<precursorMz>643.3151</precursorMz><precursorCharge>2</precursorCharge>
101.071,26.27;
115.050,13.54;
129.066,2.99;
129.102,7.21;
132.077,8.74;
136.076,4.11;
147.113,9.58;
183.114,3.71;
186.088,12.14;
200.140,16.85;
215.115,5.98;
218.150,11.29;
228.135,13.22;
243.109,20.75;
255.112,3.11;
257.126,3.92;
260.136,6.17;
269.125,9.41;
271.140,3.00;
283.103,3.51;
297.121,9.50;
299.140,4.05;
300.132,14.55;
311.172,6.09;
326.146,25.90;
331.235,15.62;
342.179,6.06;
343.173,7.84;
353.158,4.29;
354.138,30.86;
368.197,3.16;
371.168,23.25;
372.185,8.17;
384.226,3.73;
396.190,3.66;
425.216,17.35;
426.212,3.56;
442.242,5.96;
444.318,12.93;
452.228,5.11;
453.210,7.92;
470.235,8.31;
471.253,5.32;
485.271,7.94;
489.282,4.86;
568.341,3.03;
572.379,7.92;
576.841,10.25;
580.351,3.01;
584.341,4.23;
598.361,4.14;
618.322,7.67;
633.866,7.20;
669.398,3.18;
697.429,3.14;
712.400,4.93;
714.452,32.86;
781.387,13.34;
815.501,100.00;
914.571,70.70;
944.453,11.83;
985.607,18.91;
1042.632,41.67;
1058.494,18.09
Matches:
1) NLNYYELNSR, very likely
PTMs: none
Formula: C56H84N16O19
Theoretical neutral mass: 1284.6099 Da
Precursor error: +4.5 ppm
Intensity explained: 12%
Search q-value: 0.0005
Protein match: Microsomal signal peptidase 21 KD subunit (MMP0387, Q6M084)
Taxon: Methanococcus maripaludis
Precursor neutral mass: 1284.616 Da
Assigned peaks: {"136.076": "imm(Y)", "200.140": "a2+", "228.135": "b2+", "342.179": "b3+", "489.282": "y4+", "618.322": "y5+", "781.387": "y6+", "944.453": "y7+", "1058.494": "y8+"}
Probable second peptide in the scan: GGQGAVTAAQILAK/2 at m/z 642.87, with b2+ 115.050, y1+ 147.113, y2+ 218.150, b3+ 243.109, b4+ 300.132, y3+ 331.235, b5+ 371.168, y4+ 444.318, b6+ 470.235, y5+ 572.379, y7+ 714.452, y8+ 815.501, y9+ 914.571, y10+ 985.607, y11+ 1042.632

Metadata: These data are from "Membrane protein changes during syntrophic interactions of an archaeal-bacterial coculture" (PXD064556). Species in the dataset: Nitratidesulfovibrio vulgaris str. Hildenborough and Methanococcus maripaludis S2. The sample: treatment: monoculture; material: whole cells; medium: CCMA medium, anaerobic, 37 °C; time: stationary phase. Protein digestion was performed with trypsin. Acquired on Orbitrap Exploris 480 with HCD.